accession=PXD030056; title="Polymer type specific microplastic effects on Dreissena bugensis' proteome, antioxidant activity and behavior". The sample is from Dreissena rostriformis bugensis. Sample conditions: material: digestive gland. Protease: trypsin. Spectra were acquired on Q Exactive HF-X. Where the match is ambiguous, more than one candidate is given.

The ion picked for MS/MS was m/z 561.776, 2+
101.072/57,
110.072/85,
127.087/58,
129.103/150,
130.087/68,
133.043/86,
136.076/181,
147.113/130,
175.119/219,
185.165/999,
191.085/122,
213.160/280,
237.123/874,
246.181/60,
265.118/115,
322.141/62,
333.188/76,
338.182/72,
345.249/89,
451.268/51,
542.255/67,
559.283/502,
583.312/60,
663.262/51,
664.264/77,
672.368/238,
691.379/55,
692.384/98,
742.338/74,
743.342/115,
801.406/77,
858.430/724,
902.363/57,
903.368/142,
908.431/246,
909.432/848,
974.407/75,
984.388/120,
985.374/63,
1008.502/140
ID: TYGELPESAR
Est. probability: 0.99
Other possibilities: none
Molecular formula: C48H75N13O18
Calculated monoisotopic mass: 1121.5353 Da
Share of listed intensity explained: 41%
Bonds covered: 6 of 9
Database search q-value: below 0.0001
Measured neutral mass: 1121.537 Da
Labelled peaks:
101.072/57 ?,
110.072/85 ?,
127.087/58 ?,
129.103/150 ?,
130.087/68 ?,
133.043/86 ?,
136.076/181 Y immonium,
147.113/130 ?,
175.119/219 y(1),
185.165/999 ?,
191.085/122 ?,
213.160/280 ?,
237.123/874 a(2),
246.181/60 ?,
265.118/115 b(2),
322.141/62 b(3),
333.188/76 y(3),
338.182/72 ?,
345.249/89 ?,
451.268/51 ?,
542.255/67 y(5)-17,
559.283/502 y(5),
583.312/60 ?,
663.262/51 ?,
664.264/77 ?,
672.368/238 y(6),
691.379/55 ?,
692.384/98 ?,
742.338/74 ?,
743.342/115 ?,
801.406/77 y(7),
858.430/724 y(8),
902.363/57 ?,
903.368/142 ?,
908.431/246 ?,
909.432/848 ?,
974.407/75 ?,
984.388/120 ?,
985.374/63 ?,
1008.502/140 ?